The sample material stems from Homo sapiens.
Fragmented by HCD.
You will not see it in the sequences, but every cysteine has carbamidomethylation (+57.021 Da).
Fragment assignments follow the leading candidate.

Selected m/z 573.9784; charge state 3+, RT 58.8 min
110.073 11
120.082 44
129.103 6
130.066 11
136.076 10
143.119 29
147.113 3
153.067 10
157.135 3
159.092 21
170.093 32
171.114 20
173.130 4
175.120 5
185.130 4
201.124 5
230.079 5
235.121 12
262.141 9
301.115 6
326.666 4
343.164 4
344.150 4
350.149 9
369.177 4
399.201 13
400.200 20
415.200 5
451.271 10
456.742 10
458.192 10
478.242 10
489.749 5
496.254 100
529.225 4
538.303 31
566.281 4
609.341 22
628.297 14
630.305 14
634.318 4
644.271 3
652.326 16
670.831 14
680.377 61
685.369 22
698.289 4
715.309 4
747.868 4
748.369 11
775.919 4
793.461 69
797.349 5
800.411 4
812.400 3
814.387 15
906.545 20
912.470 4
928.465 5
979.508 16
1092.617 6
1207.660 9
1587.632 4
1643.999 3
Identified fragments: 110.073 = imm. H; 129.103 = y(1)-18; 143.119 = a(2); 147.113 = y(1); 157.135 = internal LA-28; 159.092 = imm. W; 171.114 = b(2); 185.130 = internal LA; 230.079 = internal ND; 235.121 = internal PH; 262.141 = y(2); 301.115 = internal AND; 343.164 = internal NDL; 344.150 = internal DLD; 350.149 = internal PHD; 399.201 = y(3); 415.200 = internal LDW; 458.192 = internal NDLD; 478.242 = y(4)-18; 496.254 = y(4); 538.303 = y(9)-17^2; 609.341 = y(5); 628.297 = b(6); 680.377 = y(6); 793.461 = y(7); 797.349 = b(7)-17; 906.545 = y(8); 1092.617 = y(9); 1207.660 = y(10)
Candidate sequences: {"VANDLDWLLALPHDK": "99%"}
Formula: C79H122N20O23; Theoretical neutral mass: 1718.8992 Da; Source protein: Activating signal cointegrator 1 complex subunit 2 (ASCC2, Q9H1I8); Protein positions: 62-76; Protein's organism: Homo sapiens; Stretches of unproven order: V1-A2, N3-L5